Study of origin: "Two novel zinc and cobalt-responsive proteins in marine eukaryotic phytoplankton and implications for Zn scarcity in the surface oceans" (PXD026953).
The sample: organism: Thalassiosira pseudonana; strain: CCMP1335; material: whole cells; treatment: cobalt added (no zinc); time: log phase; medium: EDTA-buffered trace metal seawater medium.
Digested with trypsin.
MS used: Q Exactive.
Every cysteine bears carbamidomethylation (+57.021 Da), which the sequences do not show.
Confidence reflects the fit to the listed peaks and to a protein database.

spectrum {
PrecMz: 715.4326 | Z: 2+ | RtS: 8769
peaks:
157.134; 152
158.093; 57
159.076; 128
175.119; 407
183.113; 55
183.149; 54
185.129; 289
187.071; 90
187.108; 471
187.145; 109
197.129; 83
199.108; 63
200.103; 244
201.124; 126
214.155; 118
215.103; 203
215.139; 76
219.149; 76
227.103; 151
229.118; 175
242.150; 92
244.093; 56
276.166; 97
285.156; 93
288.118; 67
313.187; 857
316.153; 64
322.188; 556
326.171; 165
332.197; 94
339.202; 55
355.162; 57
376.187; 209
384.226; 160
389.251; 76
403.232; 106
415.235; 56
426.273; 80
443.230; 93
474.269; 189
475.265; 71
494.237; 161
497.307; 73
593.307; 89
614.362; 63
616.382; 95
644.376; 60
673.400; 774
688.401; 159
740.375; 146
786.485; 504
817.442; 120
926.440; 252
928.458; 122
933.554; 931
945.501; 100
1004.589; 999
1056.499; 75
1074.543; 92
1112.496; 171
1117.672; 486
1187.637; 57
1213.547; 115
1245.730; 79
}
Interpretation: IAQLAFLGNIITR 99%
Modified residues: none
Calculated mass: 1428.8453 Da
Precursor mass error: +3.7 ppm
Explained intensity: 59%
Bonds covered: 10 of 12
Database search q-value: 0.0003
Neutral mass: 1428.851 Da
Annotation:
- 157.134: a2
- 158.093: y1-NH3
- 175.119: y1
- 185.129: b2
- 187.145: internal IT-CO
- 197.129: internal IT-H2O
- 200.103: internal AQ
- 214.155: internal QL-CO
- 215.139: internal IT
- 242.150: internal QL
- 276.166: y2
- 285.156: internal LGN
- 313.187: b3
- 332.197: internal LAF
- 384.226: internal AQLA
- 389.251: y3
- 426.273: b4
- 497.307: b5
- 614.362: y11-H2O²⁺
- 616.382: y5
- 644.376: b6
- 673.400: y6
- 786.485: y7
- 933.554: y8
- 1004.589: y9
- 1117.672: y10
- 1245.730: y11
Probably mixed in: DVTGEGEFVGDFR (2+, m/z 714.32): b2 215.103, b3 316.153, y2 322.188, y4 494.237, y5 593.307, y6 740.375, y8 926.440, y10 1112.496, y11 1213.547